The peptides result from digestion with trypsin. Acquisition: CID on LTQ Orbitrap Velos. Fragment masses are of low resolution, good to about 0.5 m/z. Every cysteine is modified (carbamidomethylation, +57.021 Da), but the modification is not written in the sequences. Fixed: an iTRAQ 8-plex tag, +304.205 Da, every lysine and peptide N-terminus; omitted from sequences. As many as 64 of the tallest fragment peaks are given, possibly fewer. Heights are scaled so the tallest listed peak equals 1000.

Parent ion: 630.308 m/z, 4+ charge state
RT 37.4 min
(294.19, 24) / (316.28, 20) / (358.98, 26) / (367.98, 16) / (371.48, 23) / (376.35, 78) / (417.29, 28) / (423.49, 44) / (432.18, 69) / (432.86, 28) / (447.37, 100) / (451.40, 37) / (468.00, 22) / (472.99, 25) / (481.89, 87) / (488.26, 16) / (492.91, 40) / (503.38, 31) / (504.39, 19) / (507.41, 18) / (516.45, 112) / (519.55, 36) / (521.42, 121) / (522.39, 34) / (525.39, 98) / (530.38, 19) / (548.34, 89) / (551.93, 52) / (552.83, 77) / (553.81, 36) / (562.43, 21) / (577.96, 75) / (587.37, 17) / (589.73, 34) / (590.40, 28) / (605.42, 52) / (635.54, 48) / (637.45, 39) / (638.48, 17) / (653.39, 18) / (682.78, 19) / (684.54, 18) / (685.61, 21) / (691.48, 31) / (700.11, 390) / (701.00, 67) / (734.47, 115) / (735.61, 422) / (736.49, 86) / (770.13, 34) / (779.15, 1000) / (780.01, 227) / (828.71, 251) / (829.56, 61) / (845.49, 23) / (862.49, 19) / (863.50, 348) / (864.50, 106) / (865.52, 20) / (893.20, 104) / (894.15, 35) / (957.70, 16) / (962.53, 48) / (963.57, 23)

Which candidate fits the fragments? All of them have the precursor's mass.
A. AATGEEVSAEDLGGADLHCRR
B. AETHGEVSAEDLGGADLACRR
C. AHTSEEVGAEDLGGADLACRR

A, peptide AATGEEVSAEDLGGADLHCRR. Per candidate, the matched b and y ions number 23 for A, 7 for B and 8 for C.

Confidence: secure, 99%
Explained peaks:
- 521.42: y(9) 2+
- 577.96: y(10) 2+
- 635.54: y(11) 2+
- 700.11: y(12) 2+
- 735.61: y(13) 2+
- 779.15: y(14) 2+
- 828.71: y(15) 2+
- 893.20: y(16) 2+
- 376.35: b(1)
- 447.37: b(2)
- 548.34: b(3)
- 605.42: b(4)
- 734.47: b(5)
- 863.50: b(6)
- 962.53: b(7)
- 481.89: b(7) 2+
- 525.39: b(8) 2+
- 845.49: b(6)-H2O
- 864.50: b(6) M+1
- 963.57: b(7) M+1